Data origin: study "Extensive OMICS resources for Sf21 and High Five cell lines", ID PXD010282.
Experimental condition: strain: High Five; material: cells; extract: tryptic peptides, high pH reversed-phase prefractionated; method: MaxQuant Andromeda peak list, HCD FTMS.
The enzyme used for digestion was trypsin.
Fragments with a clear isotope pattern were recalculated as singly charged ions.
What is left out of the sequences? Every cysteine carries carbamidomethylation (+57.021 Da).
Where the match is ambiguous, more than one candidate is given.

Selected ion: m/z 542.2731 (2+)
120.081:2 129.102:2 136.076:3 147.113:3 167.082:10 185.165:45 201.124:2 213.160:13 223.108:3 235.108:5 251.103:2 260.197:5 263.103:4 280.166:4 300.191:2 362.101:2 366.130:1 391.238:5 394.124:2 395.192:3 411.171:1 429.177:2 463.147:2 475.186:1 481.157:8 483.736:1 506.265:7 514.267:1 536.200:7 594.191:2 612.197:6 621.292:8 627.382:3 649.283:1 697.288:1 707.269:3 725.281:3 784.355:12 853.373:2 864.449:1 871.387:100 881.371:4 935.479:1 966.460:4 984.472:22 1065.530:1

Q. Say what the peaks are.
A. y1-H2O (129.102); immonium Y (136.076); y1 (147.113); a2 (185.165); internal-LS (201.124); b2 (213.160); internal-SY-CO (223.108); internal-SY (251.103); y2 (260.197); b3 (300.191); internal-DDM (362.101); internal-SYD (366.130); y3 (391.238); internal-YDD (394.124); internal-DDML (475.186); internal-SYDD (481.157); y8-H2O++ (483.736); y4 (506.265); y5 (621.292); y6 (784.355); y7-H2O (853.373); y7 (871.387); y8-H2O (966.460); y8 (984.472)

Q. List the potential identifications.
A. VLSYDDMLK
Estimated probability: 99%